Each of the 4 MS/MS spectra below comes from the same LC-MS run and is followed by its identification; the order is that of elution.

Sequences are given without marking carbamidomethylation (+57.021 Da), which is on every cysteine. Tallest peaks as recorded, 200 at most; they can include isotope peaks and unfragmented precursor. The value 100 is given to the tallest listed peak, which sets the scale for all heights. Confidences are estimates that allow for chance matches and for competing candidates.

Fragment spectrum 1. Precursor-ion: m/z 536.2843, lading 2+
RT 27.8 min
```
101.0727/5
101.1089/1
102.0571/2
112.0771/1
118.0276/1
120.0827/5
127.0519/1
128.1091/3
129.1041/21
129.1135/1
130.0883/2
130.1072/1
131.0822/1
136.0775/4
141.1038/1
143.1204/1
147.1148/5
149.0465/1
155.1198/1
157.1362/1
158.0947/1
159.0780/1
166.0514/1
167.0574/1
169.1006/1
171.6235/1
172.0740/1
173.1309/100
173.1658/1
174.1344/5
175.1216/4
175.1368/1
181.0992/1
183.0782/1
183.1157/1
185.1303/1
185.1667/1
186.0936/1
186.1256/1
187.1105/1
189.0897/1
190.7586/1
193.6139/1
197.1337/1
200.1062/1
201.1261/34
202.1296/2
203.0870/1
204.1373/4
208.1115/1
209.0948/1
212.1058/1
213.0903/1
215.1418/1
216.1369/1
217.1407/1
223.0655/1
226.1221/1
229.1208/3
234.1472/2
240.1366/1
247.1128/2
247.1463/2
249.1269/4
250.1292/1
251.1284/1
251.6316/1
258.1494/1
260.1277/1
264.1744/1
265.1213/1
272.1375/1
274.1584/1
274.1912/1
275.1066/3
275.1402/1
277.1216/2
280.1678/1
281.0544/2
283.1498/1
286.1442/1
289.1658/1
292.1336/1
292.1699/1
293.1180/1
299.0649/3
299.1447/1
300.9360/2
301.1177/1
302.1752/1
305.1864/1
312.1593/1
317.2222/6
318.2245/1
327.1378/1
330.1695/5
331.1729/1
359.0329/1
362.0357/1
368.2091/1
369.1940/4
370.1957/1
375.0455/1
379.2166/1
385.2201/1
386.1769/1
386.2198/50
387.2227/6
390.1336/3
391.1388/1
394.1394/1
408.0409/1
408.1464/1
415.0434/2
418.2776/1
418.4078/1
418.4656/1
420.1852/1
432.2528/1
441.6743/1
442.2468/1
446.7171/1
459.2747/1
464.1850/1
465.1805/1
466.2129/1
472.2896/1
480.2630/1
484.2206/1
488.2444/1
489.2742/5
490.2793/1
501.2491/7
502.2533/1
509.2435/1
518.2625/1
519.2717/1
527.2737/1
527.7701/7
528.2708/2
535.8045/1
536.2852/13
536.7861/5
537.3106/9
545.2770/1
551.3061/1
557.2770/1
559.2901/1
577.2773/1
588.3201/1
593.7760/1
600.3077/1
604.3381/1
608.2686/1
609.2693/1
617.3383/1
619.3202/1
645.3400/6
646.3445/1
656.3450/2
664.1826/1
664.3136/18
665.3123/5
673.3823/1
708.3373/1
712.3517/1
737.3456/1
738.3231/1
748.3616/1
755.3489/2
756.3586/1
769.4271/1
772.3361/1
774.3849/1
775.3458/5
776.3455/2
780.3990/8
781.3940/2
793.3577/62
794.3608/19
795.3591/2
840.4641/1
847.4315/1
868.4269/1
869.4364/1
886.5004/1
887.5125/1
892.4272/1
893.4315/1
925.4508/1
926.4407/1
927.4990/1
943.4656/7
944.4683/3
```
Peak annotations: {"101.0727": "imm Q", "101.1089": "a(1)", "129.1041": "y(1)-18", "130.0883": "y(1)-17", "130.1072": "y(1)-18 M+1", "136.0775": "imm Y", "147.1148": "y(1)", "186.1256": "y(2)-18", "187.1105": "y(2)-17", "204.1373": "y(2)", "264.1744": "a(2)", "274.1584": "b(2)-18", "275.1402": "b(2)-17", "283.1498": "b(4)-18^2", "292.1699": "b(2)", "317.2222": "y(3)", "318.2245": "y(3) M+1", "432.2528": "y(4)", "489.2742": "y(5)", "490.2793": "y(5) M+1", "527.2737": "precursor-18^2", "527.7701": "precursor-17^2", "528.2708": "precursor-17^2 M+1", "536.2852": "precursor^2", "536.7861": "precursor^2 M+1", "600.3077": "y(6)-17", "617.3383": "y(6)", "738.3231": "b(6)-17", "755.3489": "b(6)", "756.3586": "b(6) M+1", "780.3990": "y(7)", "868.4269": "b(7)", "869.4364": "b(7) M+1", "925.4508": "b(8)", "926.4407": "y(8)-17", "943.4656": "y(8)", "944.4683": "y(8) M+1"}
Likeliest peptide: KYYQGDLGK - 0.90
Bonds covered: 8 of 8
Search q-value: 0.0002

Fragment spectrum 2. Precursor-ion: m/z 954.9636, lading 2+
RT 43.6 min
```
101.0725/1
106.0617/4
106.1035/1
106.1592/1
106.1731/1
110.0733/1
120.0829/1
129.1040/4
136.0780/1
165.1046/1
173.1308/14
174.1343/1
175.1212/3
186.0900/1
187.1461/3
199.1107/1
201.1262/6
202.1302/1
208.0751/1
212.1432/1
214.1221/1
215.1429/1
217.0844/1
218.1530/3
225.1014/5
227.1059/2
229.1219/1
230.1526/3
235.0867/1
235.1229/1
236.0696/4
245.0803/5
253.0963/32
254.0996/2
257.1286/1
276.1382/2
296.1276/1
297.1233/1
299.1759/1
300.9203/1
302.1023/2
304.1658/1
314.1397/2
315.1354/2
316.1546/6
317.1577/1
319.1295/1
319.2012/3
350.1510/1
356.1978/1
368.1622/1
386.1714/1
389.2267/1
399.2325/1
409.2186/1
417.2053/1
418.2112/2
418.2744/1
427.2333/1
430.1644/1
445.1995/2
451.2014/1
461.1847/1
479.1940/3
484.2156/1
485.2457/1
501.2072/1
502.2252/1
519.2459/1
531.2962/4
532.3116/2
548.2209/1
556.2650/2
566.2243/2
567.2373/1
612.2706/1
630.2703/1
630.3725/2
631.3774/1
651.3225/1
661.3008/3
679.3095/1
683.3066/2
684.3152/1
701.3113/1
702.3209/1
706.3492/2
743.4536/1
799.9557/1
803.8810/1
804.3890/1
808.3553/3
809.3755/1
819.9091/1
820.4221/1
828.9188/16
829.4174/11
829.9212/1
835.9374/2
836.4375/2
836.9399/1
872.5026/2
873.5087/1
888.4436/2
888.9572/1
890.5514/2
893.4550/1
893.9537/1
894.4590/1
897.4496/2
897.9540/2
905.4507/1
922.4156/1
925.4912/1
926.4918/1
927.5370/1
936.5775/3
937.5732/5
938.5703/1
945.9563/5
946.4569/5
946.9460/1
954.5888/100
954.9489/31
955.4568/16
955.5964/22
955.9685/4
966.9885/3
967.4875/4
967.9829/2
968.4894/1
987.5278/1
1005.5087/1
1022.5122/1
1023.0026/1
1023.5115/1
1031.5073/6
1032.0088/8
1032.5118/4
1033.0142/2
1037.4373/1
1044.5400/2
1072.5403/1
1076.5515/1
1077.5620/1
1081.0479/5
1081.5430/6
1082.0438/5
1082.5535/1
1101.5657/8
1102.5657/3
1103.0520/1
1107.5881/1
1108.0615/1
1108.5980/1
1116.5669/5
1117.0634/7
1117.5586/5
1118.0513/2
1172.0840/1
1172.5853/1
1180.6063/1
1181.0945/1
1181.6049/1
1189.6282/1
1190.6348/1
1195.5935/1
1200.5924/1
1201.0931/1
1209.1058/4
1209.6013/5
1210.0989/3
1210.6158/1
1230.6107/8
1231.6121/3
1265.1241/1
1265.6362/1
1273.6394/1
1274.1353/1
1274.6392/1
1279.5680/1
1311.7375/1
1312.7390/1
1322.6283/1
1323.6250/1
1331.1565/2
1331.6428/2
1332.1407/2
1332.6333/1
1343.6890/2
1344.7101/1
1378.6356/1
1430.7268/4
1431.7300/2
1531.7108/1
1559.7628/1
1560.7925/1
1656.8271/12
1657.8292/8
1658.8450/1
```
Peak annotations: {"110.0733": "imm H", "175.1212": "y(1)", "199.1107": "internal PE-28", "217.0844": "internal ES", "225.1014": "a(2)", "227.1059": "internal PE", "235.0867": "b(2)-18", "235.1229": "internal HP", "245.0803": "internal DE", "253.0963": "b(2)", "254.0996": "b(2) M+1", "296.1276": "internal PES-18", "302.1023": "internal GDE", "304.1658": "y(2)", "314.1397": "internal PES", "350.1510": "b(3)", "418.2112": "y(3)", "451.2014": "a(4)", "461.1847": "b(4)-18", "479.1940": "b(4)", "531.2962": "y(4)", "548.2209": "b(5)-18", "556.2650": "internal PESIE", "566.2243": "b(5)", "630.3725": "y(5)", "631.3774": "y(5) M+1", "661.3008": "b(6)-18", "679.3095": "b(6)", "743.4536": "y(6)", "808.3553": "b(7)", "819.9091": "y(15)-18^2", "828.9188": "y(15)^2", "829.4174": "y(15)^2 M+1", "829.9212": "y(15)^2 M+2", "872.5026": "y(7)", "873.5087": "y(7) M+1", "888.4436": "y(16)-18^2", "897.4496": "y(16)^2", "897.9540": "y(16)^2 M+1", "922.4156": "b(9)", "945.9563": "precursor-18^2", "946.4569": "precursor-18^2 M+1", "987.5278": "y(8)", "1037.4373": "b(10)", "1044.5400": "y(9)", "1101.5657": "y(10)", "1102.5657": "y(10) M+1", "1230.6107": "y(11)", "1231.6121": "y(11) M+1", "1279.5680": "b(12)", "1343.6890": "y(12)", "1378.6356": "b(13)", "1430.7268": "y(13)", "1431.7300": "y(13) M+1", "1559.7628": "y(14)", "1656.8271": "y(15)", "1657.8292": "y(15) M+1", "1658.8450": "y(15) M+2"}
Likeliest peptide: DHPESIEGGDELVLNER - 0.99
Bonds covered: 16 of 16
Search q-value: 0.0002
Probably mixed in: SLDEGQAVEFDTEEGNRGPQAVNVTKA (3+), giving b(2) 201.1262, y(2) 218.1530, b(3) 316.1546, y(3) 319.2012, y(4) 418.2744, b(4) 445.1995, y(5) 532.3116, y(9) 927.5370

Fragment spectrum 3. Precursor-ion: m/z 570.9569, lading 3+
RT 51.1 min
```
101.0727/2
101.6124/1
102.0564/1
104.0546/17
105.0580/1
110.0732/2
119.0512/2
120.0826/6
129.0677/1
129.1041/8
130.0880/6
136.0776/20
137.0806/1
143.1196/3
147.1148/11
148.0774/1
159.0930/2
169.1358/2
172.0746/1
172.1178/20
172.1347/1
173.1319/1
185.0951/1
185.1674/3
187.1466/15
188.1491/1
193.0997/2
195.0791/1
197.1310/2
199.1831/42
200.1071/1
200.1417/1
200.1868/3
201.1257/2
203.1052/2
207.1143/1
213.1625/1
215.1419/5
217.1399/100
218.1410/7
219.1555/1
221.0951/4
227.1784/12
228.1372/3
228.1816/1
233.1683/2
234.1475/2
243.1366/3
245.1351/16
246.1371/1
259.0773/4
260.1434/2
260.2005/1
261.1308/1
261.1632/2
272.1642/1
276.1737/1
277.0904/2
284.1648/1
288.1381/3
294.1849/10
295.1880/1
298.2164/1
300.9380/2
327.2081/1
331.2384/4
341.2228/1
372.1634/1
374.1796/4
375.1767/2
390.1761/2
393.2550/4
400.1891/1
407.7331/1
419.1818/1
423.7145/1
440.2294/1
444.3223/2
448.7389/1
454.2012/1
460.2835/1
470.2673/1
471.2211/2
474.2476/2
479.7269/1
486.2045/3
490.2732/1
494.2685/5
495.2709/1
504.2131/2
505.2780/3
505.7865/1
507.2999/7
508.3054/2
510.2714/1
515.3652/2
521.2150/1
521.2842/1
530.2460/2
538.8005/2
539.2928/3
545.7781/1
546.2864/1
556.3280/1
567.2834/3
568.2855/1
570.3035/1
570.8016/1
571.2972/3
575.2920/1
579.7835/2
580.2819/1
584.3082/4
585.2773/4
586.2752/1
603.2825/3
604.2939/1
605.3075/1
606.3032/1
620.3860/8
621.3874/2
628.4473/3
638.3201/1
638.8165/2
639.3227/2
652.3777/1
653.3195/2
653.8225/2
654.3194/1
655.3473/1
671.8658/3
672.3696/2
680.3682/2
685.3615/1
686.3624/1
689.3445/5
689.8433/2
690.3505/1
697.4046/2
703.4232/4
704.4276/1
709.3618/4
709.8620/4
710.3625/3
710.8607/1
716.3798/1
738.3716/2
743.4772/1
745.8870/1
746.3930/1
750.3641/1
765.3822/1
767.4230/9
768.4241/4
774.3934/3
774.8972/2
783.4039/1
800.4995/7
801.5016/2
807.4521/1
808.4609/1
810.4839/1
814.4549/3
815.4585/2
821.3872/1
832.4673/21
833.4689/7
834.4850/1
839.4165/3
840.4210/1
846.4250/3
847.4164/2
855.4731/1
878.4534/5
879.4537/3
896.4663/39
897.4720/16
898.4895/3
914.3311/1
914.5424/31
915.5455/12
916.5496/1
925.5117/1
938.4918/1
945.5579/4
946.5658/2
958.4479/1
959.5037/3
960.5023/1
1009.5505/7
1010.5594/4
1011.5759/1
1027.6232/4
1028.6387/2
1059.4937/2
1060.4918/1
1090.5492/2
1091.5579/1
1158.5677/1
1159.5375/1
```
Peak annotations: {"101.0727": "imm Q", "104.0546": "imm M", "105.0580": "imm M M+1", "110.0732": "imm H", "129.1041": "y(1)-18", "130.0880": "y(1)-17", "136.0776": "imm Y", "137.0806": "imm Y M+1", "147.1148": "y(1)", "159.0930": "imm W", "193.0997": "a(2)", "221.0951": "b(2)", "234.1475": "y(2)", "423.7145": "y(7)^2", "494.2685": "y(4)", "495.2709": "y(4) M+1", "545.7781": "y(9)^2", "605.3075": "y(5)-17", "638.8165": "y(10)^2", "639.3227": "y(10)^2 M+1", "689.3445": "y(11)^2", "689.8433": "y(11)^2 M+1", "690.3505": "y(11)^2 M+2", "709.3618": "y(6)", "745.8870": "y(12)^2", "746.3930": "y(12)^2 M+1", "774.3934": "y(13)^2", "774.8972": "y(13)^2 M+1", "846.4250": "y(7)", "959.5037": "y(8)", "960.5023": "y(8) M+1", "1090.5492": "y(9)", "1091.5579": "y(9) M+1"}
Likeliest peptide: YGITWMLHSQPYSK - 0.99
Bonds covered: 11 of 13
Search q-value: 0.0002
Probably mixed in: MIEM(+15.99)LNVFK (2+), giving b(2) 245.1351, y(2) 294.1849, b(3) 374.1796, y(3) 393.2550, y(4) 507.2999, b(4) 521.2150, y(5) 620.3860, y(6) 767.4230, b(7) 847.4164, y(7) 896.4663, y(8) 1009.5505

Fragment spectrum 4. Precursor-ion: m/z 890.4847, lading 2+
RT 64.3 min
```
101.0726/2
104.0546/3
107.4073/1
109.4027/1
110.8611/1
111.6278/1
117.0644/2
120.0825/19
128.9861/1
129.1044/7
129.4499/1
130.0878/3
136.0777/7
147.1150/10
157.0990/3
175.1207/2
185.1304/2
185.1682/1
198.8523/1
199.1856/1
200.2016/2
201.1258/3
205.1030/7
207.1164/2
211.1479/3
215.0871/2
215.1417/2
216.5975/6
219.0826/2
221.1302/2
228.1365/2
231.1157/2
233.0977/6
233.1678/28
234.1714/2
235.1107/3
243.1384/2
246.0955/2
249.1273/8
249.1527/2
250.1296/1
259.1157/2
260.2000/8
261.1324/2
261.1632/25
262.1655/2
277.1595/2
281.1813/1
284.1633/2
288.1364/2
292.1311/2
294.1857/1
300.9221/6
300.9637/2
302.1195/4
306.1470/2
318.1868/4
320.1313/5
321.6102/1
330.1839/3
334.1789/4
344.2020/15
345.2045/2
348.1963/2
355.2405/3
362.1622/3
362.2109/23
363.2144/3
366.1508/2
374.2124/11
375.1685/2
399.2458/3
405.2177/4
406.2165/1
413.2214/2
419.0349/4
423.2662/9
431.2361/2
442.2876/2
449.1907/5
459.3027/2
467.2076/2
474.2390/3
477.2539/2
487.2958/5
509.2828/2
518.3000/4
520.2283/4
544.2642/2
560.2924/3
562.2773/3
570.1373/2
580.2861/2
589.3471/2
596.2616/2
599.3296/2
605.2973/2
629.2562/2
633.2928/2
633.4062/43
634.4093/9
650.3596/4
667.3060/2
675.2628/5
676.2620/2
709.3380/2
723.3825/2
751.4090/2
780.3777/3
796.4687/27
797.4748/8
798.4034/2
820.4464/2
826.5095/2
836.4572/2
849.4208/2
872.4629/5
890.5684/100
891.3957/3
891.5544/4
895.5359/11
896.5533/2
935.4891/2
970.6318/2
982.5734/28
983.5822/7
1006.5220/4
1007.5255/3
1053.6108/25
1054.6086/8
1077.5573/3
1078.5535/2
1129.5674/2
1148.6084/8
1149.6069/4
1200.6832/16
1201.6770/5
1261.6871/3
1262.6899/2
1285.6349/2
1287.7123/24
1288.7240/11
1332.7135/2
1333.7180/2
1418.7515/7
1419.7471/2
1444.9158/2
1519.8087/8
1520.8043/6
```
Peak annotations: {"104.0546": "imm M", "120.0825": "imm F", "129.1044": "y(1)-18", "130.0878": "y(1)-17", "136.0777": "imm Y", "147.1150": "y(1)", "205.1030": "internal TM-28", "207.1164": "internal SF-28", "211.1479": "internal PL", "215.0871": "internal TM-18", "219.0826": "internal MS", "221.1302": "internal FT-28", "231.1157": "internal FT-18", "233.0977": "internal TM", "233.1678": "a(2)", "234.1714": "a(2) M+1", "235.1107": "internal SF", "249.1273": "internal FT", "250.1296": "internal FT M+1", "260.2000": "y(2)", "261.1632": "b(2)", "262.1655": "b(2) M+1", "277.1595": "internal LY", "288.1364": "internal SFA-18", "302.1195": "internal TMS-18", "306.1470": "internal SFA", "320.1313": "internal TMS", "344.2020": "b(3)-18", "345.2045": "b(3)-18 M+1", "362.2109": "b(3)", "363.2144": "b(3) M+1", "366.1508": "internal MSF", "374.2124": "internal YPL", "405.2177": "internal FASV", "423.2662": "y(3)", "487.2958": "internal PLYI", "518.3000": "y(9)-18^2", "562.2773": "b(5)-18", "580.2861": "b(5)", "633.4062": "y(5)", "634.4093": "y(5) M+1", "709.3380": "b(6)-18", "751.4090": "y(13)-18^2", "780.3777": "b(7)-18", "796.4687": "y(6)", "797.4748": "y(6) M+1", "798.4034": "b(7)", "895.5359": "y(7)", "982.5734": "y(8)", "983.5822": "y(8) M+1", "1053.6108": "y(9)", "1054.6086": "y(9) M+1", "1200.6832": "y(10)", "1201.6770": "y(10) M+1", "1287.7123": "y(11)", "1288.7240": "y(11) M+1", "1418.7515": "y(12)", "1419.7471": "y(12) M+1", "1519.8087": "y(13)", "1520.8043": "y(13) M+1"}
Likeliest peptide: IFTMSFASVYPLYIK - 0.99
Bonds covered: 12 of 14
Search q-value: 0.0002

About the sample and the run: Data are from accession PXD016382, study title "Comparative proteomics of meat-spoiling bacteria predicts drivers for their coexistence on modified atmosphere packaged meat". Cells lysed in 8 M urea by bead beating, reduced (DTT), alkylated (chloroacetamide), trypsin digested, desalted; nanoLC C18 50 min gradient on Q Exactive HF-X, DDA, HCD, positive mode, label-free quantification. Sample details: material: bacterial cells; medium: meat simulation medium; time: exponential growth phase. Digest: trypsin. Which instrument and fragmentation? Q Exactive HF-X and HCD.